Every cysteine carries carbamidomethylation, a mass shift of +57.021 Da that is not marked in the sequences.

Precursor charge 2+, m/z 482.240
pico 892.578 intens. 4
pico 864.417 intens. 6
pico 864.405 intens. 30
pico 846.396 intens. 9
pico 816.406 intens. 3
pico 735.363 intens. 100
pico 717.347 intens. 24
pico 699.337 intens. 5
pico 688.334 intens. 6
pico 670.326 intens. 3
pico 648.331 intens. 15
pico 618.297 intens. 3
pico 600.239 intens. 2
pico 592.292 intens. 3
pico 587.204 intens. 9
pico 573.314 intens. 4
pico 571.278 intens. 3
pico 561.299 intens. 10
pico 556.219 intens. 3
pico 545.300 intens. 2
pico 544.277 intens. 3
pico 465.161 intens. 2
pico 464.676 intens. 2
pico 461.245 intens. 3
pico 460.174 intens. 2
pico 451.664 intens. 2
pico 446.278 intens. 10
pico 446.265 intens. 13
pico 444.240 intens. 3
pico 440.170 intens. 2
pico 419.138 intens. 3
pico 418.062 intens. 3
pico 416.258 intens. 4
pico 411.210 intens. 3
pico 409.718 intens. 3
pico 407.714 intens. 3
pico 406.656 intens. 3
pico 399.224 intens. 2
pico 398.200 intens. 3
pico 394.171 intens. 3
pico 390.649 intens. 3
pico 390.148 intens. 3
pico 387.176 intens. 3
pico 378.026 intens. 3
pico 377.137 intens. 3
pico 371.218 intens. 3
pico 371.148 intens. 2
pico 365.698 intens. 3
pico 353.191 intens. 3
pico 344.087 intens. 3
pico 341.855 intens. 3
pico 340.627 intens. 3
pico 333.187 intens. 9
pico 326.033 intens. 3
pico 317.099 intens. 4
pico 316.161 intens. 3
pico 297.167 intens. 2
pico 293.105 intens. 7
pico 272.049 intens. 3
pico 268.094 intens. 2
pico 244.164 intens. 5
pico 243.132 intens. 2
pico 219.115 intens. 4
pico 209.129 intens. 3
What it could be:
  VESSDIASR (prob. 99%)
Modified residues: none
Chemical formula: C38H66N12O17
Cleavages seen: 5 of 8
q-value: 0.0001
From protein: tRNA dimethylallyltransferase (miaA, B8GXU1)
Measured neutral mass: 962.465 Da
Fragment matches:
- y3-NH3, 316.161
- y3, 333.187
- internal ESSD, 419.138
- y5-NH3, 544.277
- y5, 561.299
- y6, 648.331
- y7-H2O, 717.347
- y7, 735.363
- y8-H2O, 846.396
- y8, 864.405

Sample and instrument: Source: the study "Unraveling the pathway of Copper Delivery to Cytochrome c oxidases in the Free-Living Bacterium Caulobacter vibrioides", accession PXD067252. Sample origin: Caulobacter vibrioides NA1000. Sample details: strain: NA1000; material: whole cells. The digestion used trypsin. Instrument = timsTOF Pro.